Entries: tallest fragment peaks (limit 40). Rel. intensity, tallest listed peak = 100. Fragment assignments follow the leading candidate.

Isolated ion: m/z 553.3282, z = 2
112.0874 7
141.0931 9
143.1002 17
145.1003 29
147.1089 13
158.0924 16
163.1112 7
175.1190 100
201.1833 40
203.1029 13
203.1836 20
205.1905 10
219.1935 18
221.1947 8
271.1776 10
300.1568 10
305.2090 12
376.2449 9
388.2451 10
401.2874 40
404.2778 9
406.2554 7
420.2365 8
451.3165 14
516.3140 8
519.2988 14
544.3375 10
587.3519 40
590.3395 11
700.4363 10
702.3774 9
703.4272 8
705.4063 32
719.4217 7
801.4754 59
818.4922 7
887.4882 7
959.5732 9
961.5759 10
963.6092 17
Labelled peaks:
- Imm-R-NH3, 112.0874
- y1-NH3+, 158.0924
- y1+, 175.1190
- int. DAI, 300.1568
- b1+, 404.2778
- y4+, 516.3140
- b2+, 519.2988
- y5+, 587.3519
- b3+, 590.3395
- y6+, 702.3774
- b4+, 703.4272
Candidate: [+304.2054]-VDAILN[+0.9840]R (prob. 99%)
Modified residues: an iTRAQ 8-plex tag on the N-terminus and deamidation on N6
Protein's organism: Homo sapiens
Order not fixed by the main ion series: L5-N6

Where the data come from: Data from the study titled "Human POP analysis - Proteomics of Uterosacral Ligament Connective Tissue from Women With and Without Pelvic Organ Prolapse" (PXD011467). The sample was obtained from Homo sapiens. Sample details: material: uterosacral ligament connective tissue. Proteins were proteolysed with trypsin. The instrument used was Q Exactive.